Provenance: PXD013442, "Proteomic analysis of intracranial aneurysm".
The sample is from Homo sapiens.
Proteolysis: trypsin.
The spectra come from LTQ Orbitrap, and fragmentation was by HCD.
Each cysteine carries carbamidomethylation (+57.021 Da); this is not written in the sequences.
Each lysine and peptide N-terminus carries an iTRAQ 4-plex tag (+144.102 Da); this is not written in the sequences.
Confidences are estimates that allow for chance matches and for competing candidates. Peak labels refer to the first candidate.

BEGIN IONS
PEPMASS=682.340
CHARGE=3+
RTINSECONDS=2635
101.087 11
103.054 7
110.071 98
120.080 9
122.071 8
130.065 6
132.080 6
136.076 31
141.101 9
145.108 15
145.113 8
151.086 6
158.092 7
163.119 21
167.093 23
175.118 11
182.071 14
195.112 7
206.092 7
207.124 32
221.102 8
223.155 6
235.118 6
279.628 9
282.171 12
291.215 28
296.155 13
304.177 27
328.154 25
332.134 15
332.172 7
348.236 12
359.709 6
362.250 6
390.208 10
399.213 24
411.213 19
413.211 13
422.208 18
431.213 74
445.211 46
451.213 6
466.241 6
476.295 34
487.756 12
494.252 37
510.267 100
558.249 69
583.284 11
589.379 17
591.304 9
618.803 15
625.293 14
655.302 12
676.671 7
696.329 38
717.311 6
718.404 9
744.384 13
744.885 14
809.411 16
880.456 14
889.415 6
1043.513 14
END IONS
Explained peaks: 175.118 is y1; 510.267 is y4; 625.293 is y5; 696.329 is y6; 809.411 is y7; 880.456 is y8; 1043.513 is y9; 744.384 is y13++; 282.171 is b1; 411.213 is b2; 558.249 is b3; 279.628 is b3++; 655.302 is b4; 328.154 is b4++; 889.415 is b6; 445.211 is b6++; 583.284 is b8++; 618.803 is b9++; 158.092 is y1-NH3; 494.252 is b3-CH4SO; 591.304 is b4-CH4SO; 676.671 is precursor-NH3+++; 195.112 is PP internal; 207.124 is PH-CO internal; 235.118 is PH internal; 332.172 is PPH internal; 110.071 is imm(H); 136.076 is imm(Y); 744.885 is y13++ 13C
Candidate peptides:
1. HEM[+15.9949]PPHIYAIADTAYR, 99%
PTMs: oxidation on M3
Calculated mass: 2043.9958 Da
Share of listed intensity explained: 58%
Backbone bonds with an ion: 12 of 15
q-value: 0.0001
Precursor neutral mass: 2043.998 Da
Order not fixed by the main ion series: P5-H6, T13-Y15